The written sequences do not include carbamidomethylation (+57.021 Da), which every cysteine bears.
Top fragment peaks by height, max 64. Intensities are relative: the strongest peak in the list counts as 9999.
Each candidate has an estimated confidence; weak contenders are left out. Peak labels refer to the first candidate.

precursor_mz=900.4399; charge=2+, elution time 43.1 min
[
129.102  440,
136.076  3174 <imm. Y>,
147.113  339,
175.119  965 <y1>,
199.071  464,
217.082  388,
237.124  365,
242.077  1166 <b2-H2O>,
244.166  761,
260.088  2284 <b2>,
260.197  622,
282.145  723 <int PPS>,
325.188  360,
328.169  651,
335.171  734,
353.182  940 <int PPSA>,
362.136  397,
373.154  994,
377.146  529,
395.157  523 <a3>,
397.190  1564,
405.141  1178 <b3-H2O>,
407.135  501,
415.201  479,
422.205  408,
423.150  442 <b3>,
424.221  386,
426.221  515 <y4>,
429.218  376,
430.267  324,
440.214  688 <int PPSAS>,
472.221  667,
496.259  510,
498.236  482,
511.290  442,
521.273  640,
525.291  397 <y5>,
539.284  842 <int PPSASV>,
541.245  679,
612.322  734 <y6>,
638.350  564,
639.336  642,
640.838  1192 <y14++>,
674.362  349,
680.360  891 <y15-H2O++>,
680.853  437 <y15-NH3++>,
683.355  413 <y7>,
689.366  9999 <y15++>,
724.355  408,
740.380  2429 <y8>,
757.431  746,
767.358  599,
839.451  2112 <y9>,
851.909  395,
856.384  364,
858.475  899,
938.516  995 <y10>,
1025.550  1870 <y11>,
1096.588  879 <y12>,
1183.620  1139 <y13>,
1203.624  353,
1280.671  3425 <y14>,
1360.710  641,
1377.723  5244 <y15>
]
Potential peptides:
- (carb)-DTYPPSASVVGASVGGHR 99%
Mods: carbamylation on the N-terminus; Molecular formula: C76H118N24O27; Theoretical neutral mass: 1798.8598 Da; Bonds covered: 14 of 17; Taxon: Homo sapiens

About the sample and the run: Species sampled: Homo sapiens. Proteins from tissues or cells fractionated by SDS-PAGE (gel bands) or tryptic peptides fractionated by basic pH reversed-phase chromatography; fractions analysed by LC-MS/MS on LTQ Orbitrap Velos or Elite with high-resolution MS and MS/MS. Experimental condition: clinical group: histologically normal; time: adult; material: CD4+ T cells; extract: basic reversed-phase peptide fractionation; method: basic reversed-phase fractionation, LTQ Orbitrap Elite; fraction: 02. The protease used was trypsin. How were the ions fragmented? By HCD.